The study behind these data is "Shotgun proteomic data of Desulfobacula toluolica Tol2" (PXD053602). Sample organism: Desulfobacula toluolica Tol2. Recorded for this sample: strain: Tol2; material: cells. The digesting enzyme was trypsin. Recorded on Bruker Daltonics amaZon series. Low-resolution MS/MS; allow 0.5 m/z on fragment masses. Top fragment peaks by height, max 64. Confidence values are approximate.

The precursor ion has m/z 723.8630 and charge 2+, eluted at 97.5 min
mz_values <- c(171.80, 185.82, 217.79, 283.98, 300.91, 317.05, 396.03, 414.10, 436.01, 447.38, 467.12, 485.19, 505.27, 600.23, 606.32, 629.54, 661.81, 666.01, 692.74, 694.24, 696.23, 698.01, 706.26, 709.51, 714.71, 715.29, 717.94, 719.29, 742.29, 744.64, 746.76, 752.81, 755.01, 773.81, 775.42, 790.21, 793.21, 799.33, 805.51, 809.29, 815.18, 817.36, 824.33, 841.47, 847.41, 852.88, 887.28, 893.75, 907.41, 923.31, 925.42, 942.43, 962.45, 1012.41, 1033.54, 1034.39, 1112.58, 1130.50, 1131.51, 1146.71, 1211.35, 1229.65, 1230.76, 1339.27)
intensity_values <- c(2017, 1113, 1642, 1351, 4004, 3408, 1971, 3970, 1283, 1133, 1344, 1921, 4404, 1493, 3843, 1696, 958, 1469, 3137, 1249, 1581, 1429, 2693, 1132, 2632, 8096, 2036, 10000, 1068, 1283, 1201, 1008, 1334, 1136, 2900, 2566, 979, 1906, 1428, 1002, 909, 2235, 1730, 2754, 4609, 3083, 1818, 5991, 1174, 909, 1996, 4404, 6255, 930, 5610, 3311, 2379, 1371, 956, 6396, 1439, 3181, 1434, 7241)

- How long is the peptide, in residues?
  Residue count: 14.

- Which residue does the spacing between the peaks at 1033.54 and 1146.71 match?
  Gap 113.17: leucine or isoleucine (L/I), residue mass 113.08.

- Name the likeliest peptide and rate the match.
  NGEIADQITGMVAK 0.99

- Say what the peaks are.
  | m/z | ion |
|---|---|
| 317.05 | y3 |
| 505.27 | y5 |
| 606.32 | y6 |
| 719.29 | y7 |
| 847.41 | y8 |
| 962.45 | y9 |
| 1033.54 | y10 |
| 1146.71 | y11 |
| 300.91 | b3 |
| 414.10 | b4 |
| 485.19 | b5 |
| 600.23 | b6 |
| 841.47 | b8 |
| 942.43 | b9 |
| 1130.50 | b11 |
| 1229.65 | b12 |
| 283.98 | b3-NH3 |
| 396.03 | b4-H2O |
| 467.12 | b5-H2O |
| 824.33 | b8-NH3 |
| 925.42 | b9-NH3 |
| 1112.58 | b11-H2O |
| 715.29 | precursor-H2O^2 |
| 1034.39 | y10 isotope |
| 1131.51 | b11 isotope |
| 1230.76 | b12 isotope |

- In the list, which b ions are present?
  b3, b4, b5, b6, b8, b9, b11 and b12.